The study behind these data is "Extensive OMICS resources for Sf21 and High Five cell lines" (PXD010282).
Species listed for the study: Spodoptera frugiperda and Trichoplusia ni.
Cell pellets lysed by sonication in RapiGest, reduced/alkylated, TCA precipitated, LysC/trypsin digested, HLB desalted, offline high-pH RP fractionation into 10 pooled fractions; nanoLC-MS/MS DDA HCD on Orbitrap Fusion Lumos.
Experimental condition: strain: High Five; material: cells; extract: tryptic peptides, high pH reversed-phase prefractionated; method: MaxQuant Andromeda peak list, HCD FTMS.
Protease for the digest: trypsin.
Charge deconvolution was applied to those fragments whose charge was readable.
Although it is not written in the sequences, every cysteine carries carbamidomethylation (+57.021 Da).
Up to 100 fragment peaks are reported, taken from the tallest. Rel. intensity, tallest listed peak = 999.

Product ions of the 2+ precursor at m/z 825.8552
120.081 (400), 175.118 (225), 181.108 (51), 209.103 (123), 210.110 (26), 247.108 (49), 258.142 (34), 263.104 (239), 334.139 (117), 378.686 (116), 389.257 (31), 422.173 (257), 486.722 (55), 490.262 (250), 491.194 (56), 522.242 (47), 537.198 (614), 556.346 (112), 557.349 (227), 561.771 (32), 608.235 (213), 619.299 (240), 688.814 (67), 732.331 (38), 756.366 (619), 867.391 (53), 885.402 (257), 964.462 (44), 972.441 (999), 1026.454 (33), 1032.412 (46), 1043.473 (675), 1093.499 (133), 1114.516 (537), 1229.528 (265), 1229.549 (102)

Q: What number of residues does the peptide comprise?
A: 14 residues long.

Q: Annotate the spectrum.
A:
120.081 → F immonium
175.118 → y_1
247.108 → a_2
263.104 → internal FD
334.139 → internal FDA
422.173 → b_3
486.722 → y_8^2+
490.262 → y_4
522.242 → y_9^2+
537.198 → b_4
608.235 → b_5
619.299 → y_5
688.814 → y_12^2+
756.366 → y_6
867.391 → y_7-H2O
885.402 → y_7
972.441 → y_8
1026.454 → y_9-NH3
1032.412 → b_9
1043.473 → y_9
1114.516 → y_10
1229.549 → y_11

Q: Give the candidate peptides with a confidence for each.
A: (pyro)-QYFDAASEHESLDR, 0.99